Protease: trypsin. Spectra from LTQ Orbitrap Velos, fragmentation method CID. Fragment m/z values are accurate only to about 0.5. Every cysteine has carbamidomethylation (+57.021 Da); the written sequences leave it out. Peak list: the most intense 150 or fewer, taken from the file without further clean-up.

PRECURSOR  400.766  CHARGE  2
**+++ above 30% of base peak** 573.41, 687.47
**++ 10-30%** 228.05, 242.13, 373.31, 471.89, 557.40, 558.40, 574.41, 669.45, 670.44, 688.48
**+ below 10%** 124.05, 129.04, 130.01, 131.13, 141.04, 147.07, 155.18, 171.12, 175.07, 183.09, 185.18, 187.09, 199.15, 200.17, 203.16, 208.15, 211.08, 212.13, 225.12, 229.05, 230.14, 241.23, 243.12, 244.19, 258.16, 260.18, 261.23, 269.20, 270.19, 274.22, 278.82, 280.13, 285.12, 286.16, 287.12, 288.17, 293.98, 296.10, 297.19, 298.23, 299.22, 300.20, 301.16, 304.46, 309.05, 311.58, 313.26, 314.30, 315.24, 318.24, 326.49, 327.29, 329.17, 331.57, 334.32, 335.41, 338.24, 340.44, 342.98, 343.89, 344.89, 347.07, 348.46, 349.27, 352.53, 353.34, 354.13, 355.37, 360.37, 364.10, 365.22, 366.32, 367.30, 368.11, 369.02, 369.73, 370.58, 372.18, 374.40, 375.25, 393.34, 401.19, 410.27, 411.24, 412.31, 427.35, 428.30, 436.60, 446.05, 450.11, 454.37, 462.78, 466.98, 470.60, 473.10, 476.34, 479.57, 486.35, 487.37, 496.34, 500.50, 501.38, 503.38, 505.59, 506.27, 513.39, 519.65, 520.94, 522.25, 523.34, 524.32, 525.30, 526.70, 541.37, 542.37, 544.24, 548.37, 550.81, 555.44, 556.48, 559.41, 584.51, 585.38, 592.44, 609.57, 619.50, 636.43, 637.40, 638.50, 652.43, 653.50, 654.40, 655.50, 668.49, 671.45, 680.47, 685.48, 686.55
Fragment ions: 147.07 (y1 +K), 260.18 (y2 +I), 373.31 (y3 +L), 486.35 (y4 +I), 573.41 (y5 +S), 687.47 (y6 +N), 228.05 (b2 +IN), 315.24 (b3 +S), 428.30 (b4 +I), 541.37 (b5 +L), 654.40 (b6 +I), 242.13 (y2-H2O), 555.44 (y5-H2O), 669.45 (y6-H2O), 670.44 (y6-NH3), 211.08 (b2-NH3), 297.19 (b3-H2O), 411.24 (b4-NH3), 523.34 (b5-H2O), 524.32 (b5-NH3), 636.43 (b6-H2O), 637.40 (b6-NH3), 200.17 (a2), 374.40 (y3 isotope), 412.31 (b4-NH3 isotope), 487.37 (y4 isotope), 525.30 (b5-NH3 isotope), 542.37 (b5 isotope), 556.48 (y5-H2O isotope), 574.41 (y5 isotope), 638.50 (b6-NH3 isotope), 655.50 (b6 isotope), 671.45 (y6-NH3 isotope), 688.48 (y6 isotope)
Possible identities:
1. INSILIK, 0.99
Modifications: none
Molecular formula: C37H69N9O10
Theoretical neutral mass: 799.5167 Da
Explained intensity: 64%
Observed mass: 799.517 Da